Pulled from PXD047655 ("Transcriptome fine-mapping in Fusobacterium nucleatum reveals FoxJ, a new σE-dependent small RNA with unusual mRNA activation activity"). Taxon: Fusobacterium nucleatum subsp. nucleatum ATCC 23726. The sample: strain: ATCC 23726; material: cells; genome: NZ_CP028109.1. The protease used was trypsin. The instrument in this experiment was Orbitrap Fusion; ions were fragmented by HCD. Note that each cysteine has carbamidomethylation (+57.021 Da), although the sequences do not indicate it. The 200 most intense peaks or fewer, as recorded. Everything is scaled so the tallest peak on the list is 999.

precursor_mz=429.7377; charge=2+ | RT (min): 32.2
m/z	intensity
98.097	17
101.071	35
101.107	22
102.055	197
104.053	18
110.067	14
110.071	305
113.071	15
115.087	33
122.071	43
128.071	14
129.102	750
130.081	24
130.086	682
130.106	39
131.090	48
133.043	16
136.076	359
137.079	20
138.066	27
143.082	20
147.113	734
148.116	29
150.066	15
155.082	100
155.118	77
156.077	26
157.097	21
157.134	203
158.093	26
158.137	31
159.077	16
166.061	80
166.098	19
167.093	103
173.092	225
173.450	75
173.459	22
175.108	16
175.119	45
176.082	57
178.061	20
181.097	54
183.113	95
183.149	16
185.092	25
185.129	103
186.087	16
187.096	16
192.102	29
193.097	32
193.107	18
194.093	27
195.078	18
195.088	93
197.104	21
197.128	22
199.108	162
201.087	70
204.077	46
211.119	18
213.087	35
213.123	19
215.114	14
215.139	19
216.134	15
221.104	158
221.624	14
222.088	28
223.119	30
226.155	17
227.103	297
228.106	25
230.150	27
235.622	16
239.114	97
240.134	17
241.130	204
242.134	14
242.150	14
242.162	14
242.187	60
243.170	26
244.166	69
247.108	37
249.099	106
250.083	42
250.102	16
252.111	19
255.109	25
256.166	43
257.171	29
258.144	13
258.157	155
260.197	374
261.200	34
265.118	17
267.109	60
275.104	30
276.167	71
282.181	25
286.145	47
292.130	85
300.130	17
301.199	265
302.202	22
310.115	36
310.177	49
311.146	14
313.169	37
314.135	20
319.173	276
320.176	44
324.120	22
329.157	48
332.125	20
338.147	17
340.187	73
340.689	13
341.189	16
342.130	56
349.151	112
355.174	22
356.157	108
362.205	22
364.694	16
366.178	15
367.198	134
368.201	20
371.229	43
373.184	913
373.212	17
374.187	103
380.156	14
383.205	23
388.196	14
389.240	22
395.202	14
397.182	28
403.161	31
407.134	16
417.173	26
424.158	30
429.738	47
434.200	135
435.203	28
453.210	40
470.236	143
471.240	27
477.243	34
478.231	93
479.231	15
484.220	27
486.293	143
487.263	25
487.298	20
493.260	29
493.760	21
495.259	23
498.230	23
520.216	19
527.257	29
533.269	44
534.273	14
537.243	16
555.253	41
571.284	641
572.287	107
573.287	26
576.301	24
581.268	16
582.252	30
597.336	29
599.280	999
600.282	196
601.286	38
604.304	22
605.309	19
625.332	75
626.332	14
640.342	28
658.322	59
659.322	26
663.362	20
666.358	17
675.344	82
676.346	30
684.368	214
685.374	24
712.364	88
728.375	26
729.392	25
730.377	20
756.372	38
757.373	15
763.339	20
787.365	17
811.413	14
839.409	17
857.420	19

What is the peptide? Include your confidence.
TRDPELK, probability 95%

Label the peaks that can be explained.
ion	m/z
y1	147.113
y2	260.197
y3	389.240
y4	486.293
b2	258.157
b3	373.184
b4	470.236
b4^2	235.622
b5	599.280
b6	712.364
y1-H2O	129.102
y1-NH3	130.086
y2-H2O	242.187
y2-NH3	243.170
y3-H2O	371.229
b2-NH3	241.130
b3-H2O	355.174
b3-NH3	356.157
b4-NH3	453.210
b5-H2O	581.268
b5-NH3	582.252
a5	571.284
a6	684.368
parent^2	429.738
internal DPE-H2O	324.120
internal PEL	340.187
internal DPE	342.130
internal RDPE	498.230
imm. K	101.107
imm. E	102.055
y1-H2O iso1	130.106
y1-NH3 iso1	131.090
y1 iso1	148.116
b2-NH3 iso1	242.134
y2 iso1	261.200
internal PEL iso1	341.189
b3 iso1	374.187
b4 iso1	471.240
y4 iso1	487.298
a5 iso1	572.287
a5 iso2	573.287
b5 iso1	600.282
b5 iso2	601.286
a6 iso1	685.374

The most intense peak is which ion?
The peak at m/z 599.280 belongs to b5, i.e. the first 5 residues (TRDPE), charge 1+.